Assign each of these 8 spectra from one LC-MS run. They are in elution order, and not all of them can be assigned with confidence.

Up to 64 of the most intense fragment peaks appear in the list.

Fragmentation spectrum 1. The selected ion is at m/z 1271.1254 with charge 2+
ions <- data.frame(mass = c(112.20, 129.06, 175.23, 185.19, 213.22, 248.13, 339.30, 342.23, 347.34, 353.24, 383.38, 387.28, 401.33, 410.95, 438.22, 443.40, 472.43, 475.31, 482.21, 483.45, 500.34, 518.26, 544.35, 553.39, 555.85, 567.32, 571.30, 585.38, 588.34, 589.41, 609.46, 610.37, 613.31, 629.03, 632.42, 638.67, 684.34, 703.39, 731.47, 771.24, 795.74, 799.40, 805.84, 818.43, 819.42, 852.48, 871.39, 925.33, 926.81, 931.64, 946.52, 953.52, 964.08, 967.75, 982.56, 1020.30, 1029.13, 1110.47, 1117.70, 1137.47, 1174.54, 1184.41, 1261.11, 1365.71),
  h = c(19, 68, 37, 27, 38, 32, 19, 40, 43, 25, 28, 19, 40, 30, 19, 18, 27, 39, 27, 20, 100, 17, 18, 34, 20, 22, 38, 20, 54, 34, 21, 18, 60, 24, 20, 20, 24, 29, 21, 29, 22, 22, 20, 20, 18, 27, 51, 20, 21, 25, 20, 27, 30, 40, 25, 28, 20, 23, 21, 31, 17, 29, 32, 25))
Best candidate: VLESAIANAEHNDGADIDDLQVTK as its M+3 isotope
How sure: moderate
Could also be: VLESAIAN(+0.98)AEHNDGADIDDLQVTK as its M+2 isotope [very low]; VLESAIANAEHN(+0.98)DGADIDDLQVTK as its M+2 isotope [very low]
A deamidated peptide is hard to tell from a heavier isotope of the unmodified one.
Annotation for the first candidate:
m/z 500.34: b5
m/z 129.06: y1-H2O
m/z 613.31: b6
m/z 588.34: y5
m/z 871.39: y16++
m/z 347.34: y3
m/z 342.23: b3
m/z 475.31: y4
m/z 213.22: b2
m/z 248.13: y2
m/z 1261.11: prec-H2O++
m/z 703.39: y6
m/z 1020.30: y19++
m/z 185.19: a2
m/z 482.21: b5-H2O
m/z 852.48: b9-NH3
m/z 931.64: y8
m/z 684.34: b7
m/z 1117.70: y10 or b11-H2O
m/z 818.43: y7
m/z 585.38: a6
m/z 1174.54: y11

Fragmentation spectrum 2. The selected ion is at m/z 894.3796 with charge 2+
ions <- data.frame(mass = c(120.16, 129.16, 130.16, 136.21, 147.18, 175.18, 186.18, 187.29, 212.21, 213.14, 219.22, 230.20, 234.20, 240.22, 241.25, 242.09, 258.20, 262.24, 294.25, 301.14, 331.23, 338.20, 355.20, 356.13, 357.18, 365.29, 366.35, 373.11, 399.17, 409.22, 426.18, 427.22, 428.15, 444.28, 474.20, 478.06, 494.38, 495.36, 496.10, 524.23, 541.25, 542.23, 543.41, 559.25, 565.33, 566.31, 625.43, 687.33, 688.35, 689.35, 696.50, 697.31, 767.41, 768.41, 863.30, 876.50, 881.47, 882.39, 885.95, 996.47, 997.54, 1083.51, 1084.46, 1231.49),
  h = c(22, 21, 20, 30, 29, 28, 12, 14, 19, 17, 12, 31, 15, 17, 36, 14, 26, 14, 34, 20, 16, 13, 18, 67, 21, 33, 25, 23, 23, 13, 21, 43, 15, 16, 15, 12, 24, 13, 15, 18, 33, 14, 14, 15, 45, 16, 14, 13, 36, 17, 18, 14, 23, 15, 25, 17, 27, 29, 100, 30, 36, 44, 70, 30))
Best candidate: QEDANFSNN(+0.98)AMAEAFK
How sure: low
Could also be: QEDANFSN(+0.98)NAMAEAFK [low]
The site of the modification is ambiguous.
Annotation for the first candidate:
m/z 356.13: b3-NH3
m/z 565.33: y5
m/z 1083.51: y10
m/z 427.22: b4-NH3
m/z 688.35: b6-NH3
m/z 294.25: y2
m/z 541.25: b5-NH3
m/z 365.29: y3
m/z 230.20: a2
m/z 996.47: y9
m/z 147.18: y1
m/z 882.39: y8
m/z 258.20: b2
m/z 494.38: y4
m/z 767.41: y7
m/z 373.11: b3
m/z 120.16: immonium F
m/z 357.18: b3-NH3 M+1
m/z 426.18: b4-H2O
m/z 129.16: y1-H2O
m/z 355.20: b3-H2O
m/z 696.50: y6
m/z 689.35: b6-NH3 M+1
m/z 240.22: b2-H2O
m/z 444.28: b4
m/z 566.31: y5 M+1
m/z 428.15: b4-NH3 M+1
m/z 768.41: y7 M+1
m/z 542.23: b5-NH3 M+1
m/z 687.33: b6-H2O

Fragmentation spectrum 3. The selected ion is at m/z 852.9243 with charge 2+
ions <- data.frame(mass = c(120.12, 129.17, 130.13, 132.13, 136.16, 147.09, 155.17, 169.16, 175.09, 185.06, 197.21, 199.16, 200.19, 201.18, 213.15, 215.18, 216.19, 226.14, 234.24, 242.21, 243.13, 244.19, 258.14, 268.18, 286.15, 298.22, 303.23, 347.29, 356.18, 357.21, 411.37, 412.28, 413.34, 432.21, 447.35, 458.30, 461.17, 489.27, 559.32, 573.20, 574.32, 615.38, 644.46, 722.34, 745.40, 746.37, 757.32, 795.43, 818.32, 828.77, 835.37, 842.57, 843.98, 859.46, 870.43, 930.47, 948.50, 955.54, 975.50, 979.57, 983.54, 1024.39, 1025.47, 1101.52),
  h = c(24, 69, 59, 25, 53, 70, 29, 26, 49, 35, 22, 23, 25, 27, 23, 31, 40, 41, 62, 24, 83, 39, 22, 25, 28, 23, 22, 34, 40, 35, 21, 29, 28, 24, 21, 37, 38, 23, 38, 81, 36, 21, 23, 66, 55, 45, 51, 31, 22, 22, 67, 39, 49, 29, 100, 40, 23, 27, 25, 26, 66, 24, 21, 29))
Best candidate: DRGEDALIIYD(-18.01)DLSK
How sure: low
Could also be: DRGEDALIIYDD(-18.01)LSK [low]
The site of the modification is ambiguous.
Annotation for the first candidate:
m/z 870.43: b8
m/z 573.20: b5
m/z 147.09: y1
m/z 129.17: y1-H2O
m/z 835.37: y7
m/z 983.54: b9
m/z 722.34: y6
m/z 234.24: y2
m/z 136.16: immonium Y
m/z 757.32: b7
m/z 843.98: prec-H2O++
m/z 559.32: y5
m/z 458.30: b4
m/z 574.32: b5 M+1
m/z 347.29: y3
m/z 795.43: y14++
m/z 955.54: a9
m/z 948.50: y8
m/z 615.38: y11-H2O++

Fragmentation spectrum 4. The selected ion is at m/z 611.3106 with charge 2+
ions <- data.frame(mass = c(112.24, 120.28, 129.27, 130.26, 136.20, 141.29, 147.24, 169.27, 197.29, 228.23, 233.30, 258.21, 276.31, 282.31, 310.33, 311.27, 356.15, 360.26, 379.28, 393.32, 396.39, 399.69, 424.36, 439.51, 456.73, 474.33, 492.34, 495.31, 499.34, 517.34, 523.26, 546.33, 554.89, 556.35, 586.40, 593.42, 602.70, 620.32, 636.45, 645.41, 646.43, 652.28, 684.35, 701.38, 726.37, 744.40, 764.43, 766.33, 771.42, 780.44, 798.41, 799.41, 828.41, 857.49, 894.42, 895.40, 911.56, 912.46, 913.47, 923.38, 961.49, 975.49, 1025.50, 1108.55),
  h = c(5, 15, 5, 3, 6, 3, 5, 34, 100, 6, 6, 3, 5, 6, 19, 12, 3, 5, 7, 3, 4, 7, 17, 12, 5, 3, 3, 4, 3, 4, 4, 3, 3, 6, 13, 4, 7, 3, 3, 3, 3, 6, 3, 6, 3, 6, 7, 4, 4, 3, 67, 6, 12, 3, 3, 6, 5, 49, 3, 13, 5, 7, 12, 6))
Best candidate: no reliable match

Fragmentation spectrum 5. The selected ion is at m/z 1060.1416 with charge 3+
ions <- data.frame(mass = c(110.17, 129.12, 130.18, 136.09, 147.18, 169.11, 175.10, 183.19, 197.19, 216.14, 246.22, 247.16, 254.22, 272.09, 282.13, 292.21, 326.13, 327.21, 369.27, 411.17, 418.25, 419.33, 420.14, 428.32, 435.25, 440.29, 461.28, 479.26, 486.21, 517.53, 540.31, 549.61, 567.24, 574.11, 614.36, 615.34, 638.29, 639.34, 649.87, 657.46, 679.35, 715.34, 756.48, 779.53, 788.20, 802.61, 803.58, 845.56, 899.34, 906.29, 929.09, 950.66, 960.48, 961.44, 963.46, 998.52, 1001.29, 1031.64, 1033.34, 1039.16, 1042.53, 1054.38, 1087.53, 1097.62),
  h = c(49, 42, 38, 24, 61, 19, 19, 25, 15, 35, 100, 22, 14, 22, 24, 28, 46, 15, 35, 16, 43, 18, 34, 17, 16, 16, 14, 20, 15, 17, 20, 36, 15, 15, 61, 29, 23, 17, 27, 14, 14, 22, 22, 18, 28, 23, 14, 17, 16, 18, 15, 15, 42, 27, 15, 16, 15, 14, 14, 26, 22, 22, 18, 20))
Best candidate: C(+57.02)MQM(+15.99)AMHGVDTPIDYLNSHGTSTPVGDVK as its M+1 isotope
How sure: low
Could also be: C(+57.02)MQM(+15.99)AMHGVN(+0.98)TPIDYLNSHGTSTPVGDVK as its M+1 isotope [very low]; C(+57.02)MQM(+15.99)AMHGVNTPIDYLN(+0.98)SHGTSTPVGDVK as its M+1 isotope [very low]
Annotation for the first candidate:
m/z 246.22: y2
m/z 147.18: y1
m/z 614.36: y6
m/z 110.17: immonium H
m/z 418.25: y4
m/z 129.12: y1-H2O
m/z 960.48: y10
m/z 549.61: y11++
m/z 420.14: b3
m/z 615.34: y6 M+1
m/z 292.21: b2
m/z 788.20: y15++
m/z 961.44: y10 M+1
m/z 649.87: y13++
m/z 136.09: immonium Y
m/z 638.29: b5
m/z 802.61: b14++ or y8
m/z 715.34: y7
m/z 1097.62: y11
m/z 906.29: b7
m/z 845.56: y16++
m/z 1001.29: y19++
m/z 950.66: y18++
m/z 567.24: b4
m/z 963.46: b8

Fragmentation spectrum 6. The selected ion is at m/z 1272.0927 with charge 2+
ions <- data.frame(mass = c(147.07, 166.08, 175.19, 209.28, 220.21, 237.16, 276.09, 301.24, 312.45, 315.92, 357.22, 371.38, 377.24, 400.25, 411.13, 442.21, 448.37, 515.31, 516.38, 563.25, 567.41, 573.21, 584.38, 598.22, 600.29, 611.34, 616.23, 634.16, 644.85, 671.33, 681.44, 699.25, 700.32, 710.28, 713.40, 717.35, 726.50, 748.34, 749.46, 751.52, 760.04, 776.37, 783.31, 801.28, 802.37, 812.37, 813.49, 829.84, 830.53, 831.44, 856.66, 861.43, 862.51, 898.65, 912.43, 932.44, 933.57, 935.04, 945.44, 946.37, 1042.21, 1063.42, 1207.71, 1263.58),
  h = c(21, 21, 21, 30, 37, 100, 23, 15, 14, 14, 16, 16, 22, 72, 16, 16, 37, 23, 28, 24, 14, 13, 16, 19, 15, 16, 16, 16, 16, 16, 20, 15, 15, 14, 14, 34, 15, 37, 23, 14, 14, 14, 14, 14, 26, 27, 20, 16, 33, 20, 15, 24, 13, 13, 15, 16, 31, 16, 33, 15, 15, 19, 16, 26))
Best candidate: VHYDTTLN(+0.98)GGFATTMALNADATEK as its M+1 isotope
How sure: high
Theoretical neutral mass: 2541.1693 Da
Annotation:
m/z 237.16: b2
m/z 400.25: b3
m/z 448.37: y4
m/z 748.34: y7
m/z 717.35: b6
m/z 945.44: b8
m/z 830.53: b7
m/z 812.37: b7-H2O
m/z 802.37: a7
m/z 563.25: y5
m/z 861.43: y8
m/z 276.09: y2
m/z 515.31: b4
m/z 749.46: y7 M+1
m/z 377.24: y3
m/z 147.07: y1
m/z 831.44: b7 M+1
m/z 598.22: b5-H2O
m/z 616.23: b5
m/z 932.44: y9
m/z 946.37: b8 M+1
m/z 699.25: b6-H2O
m/z 862.51: y8 M+1

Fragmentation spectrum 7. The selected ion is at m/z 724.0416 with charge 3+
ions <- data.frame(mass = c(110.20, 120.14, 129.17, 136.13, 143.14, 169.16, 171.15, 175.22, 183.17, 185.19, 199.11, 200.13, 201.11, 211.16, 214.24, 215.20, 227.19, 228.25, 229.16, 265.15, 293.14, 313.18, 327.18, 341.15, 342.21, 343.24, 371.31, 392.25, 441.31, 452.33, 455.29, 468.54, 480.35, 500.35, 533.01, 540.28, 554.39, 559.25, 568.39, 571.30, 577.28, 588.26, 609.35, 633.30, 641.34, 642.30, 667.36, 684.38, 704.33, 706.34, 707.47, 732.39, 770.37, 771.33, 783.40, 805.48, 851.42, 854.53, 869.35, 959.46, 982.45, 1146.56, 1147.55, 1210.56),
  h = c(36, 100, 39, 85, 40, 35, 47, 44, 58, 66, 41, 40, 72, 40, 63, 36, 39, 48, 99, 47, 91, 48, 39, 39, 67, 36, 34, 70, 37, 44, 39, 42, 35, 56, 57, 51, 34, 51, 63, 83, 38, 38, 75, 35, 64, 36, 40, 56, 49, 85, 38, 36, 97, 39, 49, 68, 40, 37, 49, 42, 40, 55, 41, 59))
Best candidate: YEVIAGVNIPMLVETFM(+15.99)AR as its M+1 isotope
How sure: very high
Theoretical neutral mass: 2168.1010 Da
Annotation:
m/z 120.14: immonium F
m/z 770.37: y6
m/z 293.14: b2
m/z 136.13: immonium Y
m/z 392.25: b3
m/z 641.34: y5
m/z 1210.56: y10
m/z 540.28: y4
m/z 869.35: y7
m/z 265.15: a2
m/z 175.22: y1
m/z 959.46: b9
m/z 982.45: y8
m/z 771.33: y6 M+1
m/z 732.39: b7
m/z 642.30: y5 M+1
m/z 480.35: b9++
m/z 633.30: b6

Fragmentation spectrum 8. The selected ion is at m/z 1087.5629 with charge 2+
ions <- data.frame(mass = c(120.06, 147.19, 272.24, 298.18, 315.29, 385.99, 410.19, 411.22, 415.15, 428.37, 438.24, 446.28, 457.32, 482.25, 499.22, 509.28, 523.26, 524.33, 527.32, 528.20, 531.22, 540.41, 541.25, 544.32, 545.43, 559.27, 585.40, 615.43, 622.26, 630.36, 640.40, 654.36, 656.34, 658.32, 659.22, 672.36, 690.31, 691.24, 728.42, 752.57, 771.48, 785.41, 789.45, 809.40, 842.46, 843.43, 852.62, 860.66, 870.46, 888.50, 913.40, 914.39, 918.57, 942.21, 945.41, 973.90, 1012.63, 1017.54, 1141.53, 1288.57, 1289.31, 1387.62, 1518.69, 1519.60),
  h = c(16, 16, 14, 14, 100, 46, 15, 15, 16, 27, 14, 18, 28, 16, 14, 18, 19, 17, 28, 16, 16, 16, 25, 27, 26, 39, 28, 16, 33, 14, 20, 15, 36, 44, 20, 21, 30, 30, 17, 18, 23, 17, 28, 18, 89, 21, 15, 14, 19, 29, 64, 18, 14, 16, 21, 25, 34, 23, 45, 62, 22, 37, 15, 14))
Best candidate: VST(-18.01)GSLIM(+15.99)VFEVAGEAGAAAPAK
How sure: very low
Could also be: VS(-18.01)TGSLIM(+15.99)VFEVAGEAGAAAPAK [very low]; VSTGS(-18.01)LIM(+15.99)VFEVAGEAGAAAPAK [very low]
The site of the modification is ambiguous.
Annotation for the first candidate:
m/z 315.29: y3
m/z 842.46: y10
m/z 913.40: y11
m/z 1288.57: y14
m/z 385.99: y4
m/z 1141.53: y13
m/z 1387.62: y15
m/z 656.34: y8
m/z 1012.63: y12
m/z 622.26: b7-H2O
m/z 585.40: y7
m/z 457.32: y5
m/z 527.32: b6
m/z 843.43: y10 M+1
m/z 640.40: b7
m/z 914.39: y11 M+1
m/z 509.28: b6-H2O
m/z 785.41: y9
m/z 120.06: immonium F
m/z 147.19: y1
m/z 1518.69: b15
m/z 298.18: y3-NH3
m/z 1519.60: b15 M+1
m/z 499.22: a6

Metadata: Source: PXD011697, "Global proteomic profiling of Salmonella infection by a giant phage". Sample details: organism: Salmonella enterica serovar Typhimurium; material: cells; medium: M9CA medium with glucose. For digestion, trypsin was used. MS used: Orbitrap Fusion Lumos. Fragment m/z values are accurate only to about 0.5.